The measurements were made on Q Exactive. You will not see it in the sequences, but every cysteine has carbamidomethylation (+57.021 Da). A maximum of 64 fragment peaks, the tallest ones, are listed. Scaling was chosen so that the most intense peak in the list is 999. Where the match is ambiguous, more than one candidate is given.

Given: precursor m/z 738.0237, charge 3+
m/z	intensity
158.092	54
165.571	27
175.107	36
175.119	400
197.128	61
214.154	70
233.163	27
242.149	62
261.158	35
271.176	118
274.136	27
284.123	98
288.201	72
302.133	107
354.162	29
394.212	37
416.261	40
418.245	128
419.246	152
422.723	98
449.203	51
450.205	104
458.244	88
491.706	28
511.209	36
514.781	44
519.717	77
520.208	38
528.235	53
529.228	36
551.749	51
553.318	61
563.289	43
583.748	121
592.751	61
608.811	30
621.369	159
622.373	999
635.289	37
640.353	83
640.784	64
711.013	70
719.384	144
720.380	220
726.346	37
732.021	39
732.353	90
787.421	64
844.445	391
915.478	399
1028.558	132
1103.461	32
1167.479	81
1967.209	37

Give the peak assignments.
| m/z | ion |
|---|---|
| 175.119 | y1 |
| 288.201 | y2 |
| 416.261 | y3 |
| 553.318 | y4 |
| 640.353 | y5 |
| 787.421 | y6 |
| 394.212 | y6^2+ |
| 844.445 | y7 |
| 422.723 | y7^2+ |
| 915.478 | y8 |
| 458.244 | y8^2+ |
| 1028.558 | y9 |
| 514.781 | y9^2+ |
| 242.149 | b2 |
| 592.751 | b10^2+ |
| 158.092 | y1-NH3 |
| 271.176 | y2-NH3 |
| 354.162 | b3-NH3 |
| 491.706 | b8-NH3^2+ |
| 519.717 | b9-H2O^2+ |
| 520.208 | b9-NH3^2+ |
| 1167.479 | b10-NH3 |
| 583.748 | b10-H2O^2+ |
| 640.784 | b11-NH3^2+ |
| 214.154 | a2 |
| 732.021 | p-H2O^3+ |
| 732.353 | p-NH3^3+ |

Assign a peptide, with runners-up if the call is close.
  QLEEHM[Oxidation]NTGQLAGFSHQIR (prob. 0.99)

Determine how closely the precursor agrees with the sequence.
The m/z should be 738.0236 in theory, so the error is +0.1 ppm.

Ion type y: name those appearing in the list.
y1, y2, y3, y4, y5, y6, y7, y8 and y9.